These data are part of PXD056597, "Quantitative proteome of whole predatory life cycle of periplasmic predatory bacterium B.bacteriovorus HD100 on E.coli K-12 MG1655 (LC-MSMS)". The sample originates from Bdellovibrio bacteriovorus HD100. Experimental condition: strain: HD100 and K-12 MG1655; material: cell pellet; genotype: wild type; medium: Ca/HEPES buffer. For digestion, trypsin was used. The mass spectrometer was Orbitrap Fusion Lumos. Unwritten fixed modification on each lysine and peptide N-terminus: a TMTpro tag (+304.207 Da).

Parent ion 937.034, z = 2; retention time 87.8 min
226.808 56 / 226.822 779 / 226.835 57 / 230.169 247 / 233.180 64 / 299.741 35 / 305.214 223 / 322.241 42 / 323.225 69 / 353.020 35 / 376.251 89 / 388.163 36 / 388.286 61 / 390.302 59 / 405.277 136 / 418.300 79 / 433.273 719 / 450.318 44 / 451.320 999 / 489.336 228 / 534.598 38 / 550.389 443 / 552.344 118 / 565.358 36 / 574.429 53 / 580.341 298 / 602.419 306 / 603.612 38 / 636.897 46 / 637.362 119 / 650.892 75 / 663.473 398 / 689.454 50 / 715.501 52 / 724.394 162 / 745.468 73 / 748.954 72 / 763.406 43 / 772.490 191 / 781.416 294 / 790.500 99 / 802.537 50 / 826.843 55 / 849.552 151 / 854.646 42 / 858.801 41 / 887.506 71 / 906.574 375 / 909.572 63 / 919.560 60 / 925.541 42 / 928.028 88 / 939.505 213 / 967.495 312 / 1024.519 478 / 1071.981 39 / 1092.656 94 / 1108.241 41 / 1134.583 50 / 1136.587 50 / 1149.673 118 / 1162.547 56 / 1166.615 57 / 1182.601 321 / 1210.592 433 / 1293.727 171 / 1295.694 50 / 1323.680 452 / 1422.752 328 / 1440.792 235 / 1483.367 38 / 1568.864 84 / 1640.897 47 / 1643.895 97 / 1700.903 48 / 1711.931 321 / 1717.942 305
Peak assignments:
- y1 +K, 451.320
- y2 +V, 550.389
- y3 +L, 663.473
- y4 +W, 849.552
- y5 +G, 906.574
- y6 +W, 1092.656
- y7 +G, 1149.673
- y9 +GS, 1293.727
- y10 +F, 1440.792
- b1 +Q, 433.273
- b2 +F, 580.341
- b3 +G, 637.362
- b4 +S, 724.394
- b5 +G, 781.416
- b6 +W, 967.495
- b7 +G, 1024.519
- b8 +W, 1210.592
- b9 +L, 1323.680
- b10 +V, 1422.752
- b5-H2O, 763.406
- a1, 405.277
- a2, 552.344
- a6, 939.505
- a8, 1182.601
- a9, 1295.694
- prec-H2O 2+, 928.028
- internal GSGW, 388.163
- tag ion, 305.214
Possible peptides:
1. QFGSGWGWLVK (confidence 99%)
Modifications: only the fixed ones
Calculated mass: 1872.0543 Da
Matched intensity: 62%
Order not shown by the fragments: none